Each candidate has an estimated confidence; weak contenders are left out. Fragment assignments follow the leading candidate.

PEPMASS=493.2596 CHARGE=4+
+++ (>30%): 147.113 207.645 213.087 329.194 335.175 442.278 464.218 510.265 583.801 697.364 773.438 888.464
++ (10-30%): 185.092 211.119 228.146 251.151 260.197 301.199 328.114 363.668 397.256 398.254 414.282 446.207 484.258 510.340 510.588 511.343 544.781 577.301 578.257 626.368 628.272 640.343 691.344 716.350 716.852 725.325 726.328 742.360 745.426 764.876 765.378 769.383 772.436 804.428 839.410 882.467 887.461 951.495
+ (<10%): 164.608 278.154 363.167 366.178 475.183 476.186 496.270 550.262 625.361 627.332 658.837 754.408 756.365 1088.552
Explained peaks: y1 at 147.113 | y2 at 278.154 | y3 at 335.175 | y4 at 464.218 | y5 at 577.301 | y6 at 691.344 | y7 at 804.428 | y8 at 951.495 | y9 at 1088.552 | y9(2+) at 544.781 | y11(2+) at 658.837 | y12(2+) at 716.350 | y13(2+) at 764.876 | b2 at 228.146 | b3 at 329.194 | b4 at 442.278 | b7 at 769.383 | b8 at 882.467 | b9(2+) at 510.265 | b10(2+) at 583.801 | b11(2+) at 640.343 | b12(2+) at 697.364 | y4-H2O at 446.207 | y13-NH3(2+) at 756.365 | b2-NH3 at 211.119 | a3 at 301.199 | a4 at 414.282 | PD-CO internal at 185.092 | PD internal at 213.087 | LH internal at 251.151 | PDD internal at 328.114 | DLH internal at 366.178 | PDDLH internal at 578.257 | PDDLHF internal at 725.325 | y12(2+) M+1 at 716.852 | y13(2+) M+1 at 765.378
Leading candidate: ARTLPDDLHFLNLEGMK (99%)
Mods: none
Monoisotopic mass: 1969.0091 Da
Share of listed intensity explained: 63%
Backbone bonds with an ion: 15 of 16
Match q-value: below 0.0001
Protein's organism: Homo sapiens
Measured neutral mass: 1969.009 Da
Residues whose order the peaks leave open: A1-R2

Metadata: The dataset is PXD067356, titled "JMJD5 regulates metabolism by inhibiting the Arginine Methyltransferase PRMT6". Organisms in this study: Homo sapiens and Mus musculus. Conditions of this sample: genotype: JMJD5 wild type. Proteolysis was carried out with trypsin. Peptides were fragmented with HCD and the spectra were recorded on Orbitrap Fusion Lumos.